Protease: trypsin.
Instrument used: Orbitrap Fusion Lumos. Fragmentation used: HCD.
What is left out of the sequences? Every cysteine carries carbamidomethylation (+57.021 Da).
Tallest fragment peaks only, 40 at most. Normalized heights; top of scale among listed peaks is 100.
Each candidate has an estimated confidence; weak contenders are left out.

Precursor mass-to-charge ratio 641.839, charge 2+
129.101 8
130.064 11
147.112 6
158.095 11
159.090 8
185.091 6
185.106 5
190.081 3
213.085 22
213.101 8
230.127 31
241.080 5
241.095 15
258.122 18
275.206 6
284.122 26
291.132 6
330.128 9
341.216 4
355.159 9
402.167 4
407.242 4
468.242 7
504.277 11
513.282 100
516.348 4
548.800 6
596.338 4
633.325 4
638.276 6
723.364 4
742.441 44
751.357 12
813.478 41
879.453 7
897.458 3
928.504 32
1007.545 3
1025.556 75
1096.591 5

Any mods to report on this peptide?
None.

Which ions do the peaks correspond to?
{"147.112": "y1 +K", "275.206": "y2 +K", "516.348": "y4 +QL", "742.441": "y6 +PE", "813.478": "y7 +A", "407.242": "y7^2+", "928.504": "y8 +D", "1025.556": "y9 +P", "513.282": "y9^2+", "1096.591": "y10 +A", "548.800": "y10^2+", "258.122": "b2 +WA", "129.101": "y1-18", "1007.545": "y9-18", "504.277": "y9-18^2+", "230.127": "a2", "633.325": "precursor-17^2+", "185.091": "PD-28 internal", "213.085": "PD internal", "284.122": "APD internal", "355.159": "PEQ internal", "468.242": "PEQL internal", "596.338": "PEQLK internal", "638.276": "PDAPEQ internal", "159.090": "immonium W"}

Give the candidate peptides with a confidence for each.
WAPDAPEQLKK
Chance of being right: 99%
Other candidates: none

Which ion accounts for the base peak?
Assignment for m/z 513.282: y9^2+, i.e. the last 9 residues (PDAPEQLKK), charge 2+.

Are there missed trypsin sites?
missed=1; after K10.

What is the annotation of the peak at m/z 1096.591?
The peak at m/z 1096.591 belongs to y10, i.e. the last 10 residues (APDAPEQLKK), charge 1+.